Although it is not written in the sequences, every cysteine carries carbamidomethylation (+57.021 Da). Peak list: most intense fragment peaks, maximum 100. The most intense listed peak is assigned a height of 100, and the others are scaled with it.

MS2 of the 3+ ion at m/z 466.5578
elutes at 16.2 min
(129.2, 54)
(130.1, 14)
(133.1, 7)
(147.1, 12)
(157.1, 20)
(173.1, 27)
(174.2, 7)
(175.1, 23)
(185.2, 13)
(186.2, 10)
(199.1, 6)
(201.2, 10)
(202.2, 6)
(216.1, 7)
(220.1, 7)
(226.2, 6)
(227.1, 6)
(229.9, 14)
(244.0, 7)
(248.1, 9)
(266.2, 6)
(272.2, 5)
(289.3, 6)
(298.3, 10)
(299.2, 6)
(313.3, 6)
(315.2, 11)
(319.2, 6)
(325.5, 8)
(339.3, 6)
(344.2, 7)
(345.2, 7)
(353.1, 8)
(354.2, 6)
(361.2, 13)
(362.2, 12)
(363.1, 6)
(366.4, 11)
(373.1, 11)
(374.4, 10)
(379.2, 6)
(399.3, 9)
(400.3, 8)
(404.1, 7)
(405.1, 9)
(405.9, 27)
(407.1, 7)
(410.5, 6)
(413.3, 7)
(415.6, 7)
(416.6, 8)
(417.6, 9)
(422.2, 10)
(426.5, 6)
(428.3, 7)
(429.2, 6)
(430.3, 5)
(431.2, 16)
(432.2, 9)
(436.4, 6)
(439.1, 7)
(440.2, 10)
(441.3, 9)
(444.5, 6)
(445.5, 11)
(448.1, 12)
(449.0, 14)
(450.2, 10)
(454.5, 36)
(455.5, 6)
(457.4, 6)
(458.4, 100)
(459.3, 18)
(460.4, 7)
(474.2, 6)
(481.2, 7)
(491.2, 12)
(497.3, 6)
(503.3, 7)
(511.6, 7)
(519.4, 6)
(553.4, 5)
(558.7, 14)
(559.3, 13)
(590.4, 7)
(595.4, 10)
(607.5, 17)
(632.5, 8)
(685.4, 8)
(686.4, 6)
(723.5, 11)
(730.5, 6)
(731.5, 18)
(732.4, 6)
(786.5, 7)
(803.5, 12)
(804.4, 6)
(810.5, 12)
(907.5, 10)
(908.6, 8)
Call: CSKDPSGAHPSVR
Chance of being right: 0.99
Molecular formula: C56H92N20O20S
Calculated monoisotopic mass: 1396.6517 Da
Intensity explained: 33%
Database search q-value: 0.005
From protein: KH domain-containing, RNA-binding, signal transduction-associated protein 1 (Khdrbs1, Q60749)
Taxon: Mus musculus
Measured neutral mass: 1396.652 Da
Specificity: one end was not made by the enzyme
Order taken from the database: C1-S2, K3-D4, G7-A8, S11-V12
Peaks accounted for: 458.4: y4+, 454.5: y9++, 405.9: y8++, 175.1: y1+, 157.1: y1-H2O+, 459.3: y4+ M+1, 361.2: y3+, 810.5: y8+, 491.2: b4+, 803.5: b8+, 723.5: y7+, 298.3: y5++, 595.4: y5+, 440.2: y4-H2O+, 907.5: y9+, 248.1: b2+, 220.1: a2+, 133.1: a1+, 804.4: b8+ M+1

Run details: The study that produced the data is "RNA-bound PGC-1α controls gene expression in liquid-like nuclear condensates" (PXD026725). Sample organism: Mus musculus. Digestion of the proteins employed trypsin. Fragment m/z values are accurate only to about 0.5.